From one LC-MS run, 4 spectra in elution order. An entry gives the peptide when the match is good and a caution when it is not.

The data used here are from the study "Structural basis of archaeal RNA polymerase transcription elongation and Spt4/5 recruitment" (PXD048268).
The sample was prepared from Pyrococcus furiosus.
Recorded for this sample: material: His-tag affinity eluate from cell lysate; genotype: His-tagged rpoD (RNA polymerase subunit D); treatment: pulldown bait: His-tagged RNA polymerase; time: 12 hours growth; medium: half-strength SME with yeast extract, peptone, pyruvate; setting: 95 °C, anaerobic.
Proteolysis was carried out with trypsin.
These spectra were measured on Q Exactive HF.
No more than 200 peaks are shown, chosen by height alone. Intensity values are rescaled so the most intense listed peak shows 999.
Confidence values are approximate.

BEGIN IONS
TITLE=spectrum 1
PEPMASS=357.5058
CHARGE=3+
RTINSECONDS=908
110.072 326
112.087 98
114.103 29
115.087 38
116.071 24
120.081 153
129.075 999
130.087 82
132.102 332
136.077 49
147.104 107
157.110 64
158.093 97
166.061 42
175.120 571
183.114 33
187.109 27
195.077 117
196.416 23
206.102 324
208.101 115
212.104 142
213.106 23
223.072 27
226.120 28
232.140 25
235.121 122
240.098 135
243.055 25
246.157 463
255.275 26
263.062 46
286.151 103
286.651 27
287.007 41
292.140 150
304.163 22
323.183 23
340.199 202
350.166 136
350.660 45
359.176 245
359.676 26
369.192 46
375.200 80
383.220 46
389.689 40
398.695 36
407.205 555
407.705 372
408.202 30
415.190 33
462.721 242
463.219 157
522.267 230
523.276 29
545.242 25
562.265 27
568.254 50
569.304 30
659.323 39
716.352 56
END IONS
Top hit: unidentified

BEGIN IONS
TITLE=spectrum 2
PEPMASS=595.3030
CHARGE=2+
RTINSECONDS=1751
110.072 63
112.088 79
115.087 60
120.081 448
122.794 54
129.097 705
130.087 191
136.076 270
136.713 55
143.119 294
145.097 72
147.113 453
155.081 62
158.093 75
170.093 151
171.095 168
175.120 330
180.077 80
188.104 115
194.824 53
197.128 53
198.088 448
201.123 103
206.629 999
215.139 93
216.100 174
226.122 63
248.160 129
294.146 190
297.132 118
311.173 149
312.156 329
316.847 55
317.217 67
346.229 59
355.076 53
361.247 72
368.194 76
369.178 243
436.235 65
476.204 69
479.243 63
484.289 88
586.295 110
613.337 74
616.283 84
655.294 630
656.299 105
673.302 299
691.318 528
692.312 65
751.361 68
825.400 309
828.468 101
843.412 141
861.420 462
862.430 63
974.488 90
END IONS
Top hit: none found

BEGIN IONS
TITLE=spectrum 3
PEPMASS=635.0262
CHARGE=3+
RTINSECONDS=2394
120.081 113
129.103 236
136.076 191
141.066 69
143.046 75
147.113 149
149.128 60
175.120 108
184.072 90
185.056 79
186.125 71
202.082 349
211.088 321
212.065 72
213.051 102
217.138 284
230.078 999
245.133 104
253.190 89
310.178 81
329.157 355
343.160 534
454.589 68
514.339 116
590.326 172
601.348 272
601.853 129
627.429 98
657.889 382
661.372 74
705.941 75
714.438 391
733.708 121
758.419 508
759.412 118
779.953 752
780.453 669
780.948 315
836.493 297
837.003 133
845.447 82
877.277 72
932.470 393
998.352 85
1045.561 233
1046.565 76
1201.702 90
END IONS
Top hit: no reliable match

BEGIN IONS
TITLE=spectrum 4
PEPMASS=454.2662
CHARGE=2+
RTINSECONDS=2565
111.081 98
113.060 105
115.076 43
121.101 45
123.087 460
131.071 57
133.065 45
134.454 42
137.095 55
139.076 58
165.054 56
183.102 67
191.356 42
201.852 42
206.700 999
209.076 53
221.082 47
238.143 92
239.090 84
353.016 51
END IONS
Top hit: no reliable match